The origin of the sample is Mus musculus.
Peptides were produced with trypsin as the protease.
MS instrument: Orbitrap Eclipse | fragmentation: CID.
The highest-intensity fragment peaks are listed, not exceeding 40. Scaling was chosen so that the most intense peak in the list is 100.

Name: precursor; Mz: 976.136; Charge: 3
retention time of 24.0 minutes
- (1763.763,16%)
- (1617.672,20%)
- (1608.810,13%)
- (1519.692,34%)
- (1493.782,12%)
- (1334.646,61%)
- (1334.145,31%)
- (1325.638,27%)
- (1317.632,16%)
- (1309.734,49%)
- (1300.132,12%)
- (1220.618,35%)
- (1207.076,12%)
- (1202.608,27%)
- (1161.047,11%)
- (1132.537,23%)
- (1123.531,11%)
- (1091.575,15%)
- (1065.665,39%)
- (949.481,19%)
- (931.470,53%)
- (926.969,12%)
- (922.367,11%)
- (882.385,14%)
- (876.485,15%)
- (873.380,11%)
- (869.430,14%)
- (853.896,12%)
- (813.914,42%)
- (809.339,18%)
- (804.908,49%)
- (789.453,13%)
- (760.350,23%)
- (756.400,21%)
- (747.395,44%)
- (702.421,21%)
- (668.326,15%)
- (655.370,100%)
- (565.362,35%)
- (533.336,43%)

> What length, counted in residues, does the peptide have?
Residue count: 18.

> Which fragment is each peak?
y_3 at 565.362 | y_4 at 702.421 | y_5 at 789.453 | y_6 at 876.485 | y_8 at 1091.575 | y_9 at 1220.618 | y_10²⁺ at 668.326 | y_12 at 1617.672 | y_12²⁺ at 809.339 | b_4 at 1065.665 | b_4²⁺ at 533.336 | b_6 at 1309.734 | b_6²⁺ at 655.370 | b_9²⁺ at 853.896 | y_9-H2O at 1202.608 | y_10-H2O at 1317.632 | y_12-H3PO4 at 1519.692 | y_12-H3PO4²⁺ at 760.350 | y_14-H3PO4 at 1763.763 | y_14-H3PO4²⁺ at 882.385 | y_14-H2O²⁺ at 922.367 | b_8-H3PO4 at 1493.782 | b_8-H3PO4²⁺ at 747.395 | b_9-H3PO4 at 1608.810 | b_9-H3PO4²⁺ at 804.908 | b_10-H3PO4²⁺ at 869.430 | b_15-H3PO4²⁺ at 1132.537 | b_16-H3PO4²⁺ at 1161.047

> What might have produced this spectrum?
(+304.21)-GRK(+304.21)DEDS(+79.97)DDESQSSHGGK(+304.21) (99%)

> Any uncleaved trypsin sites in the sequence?
The peptide has 2, after R2 and K3.

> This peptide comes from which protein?
E3 UFM1-protein ligase 1 (Ufl1, Q8CCJ3), residues 452 to 469.

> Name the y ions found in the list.
y3, y4, y5, y6, y8, y9, y10 and y12.

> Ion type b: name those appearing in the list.
b4, b6 and b9.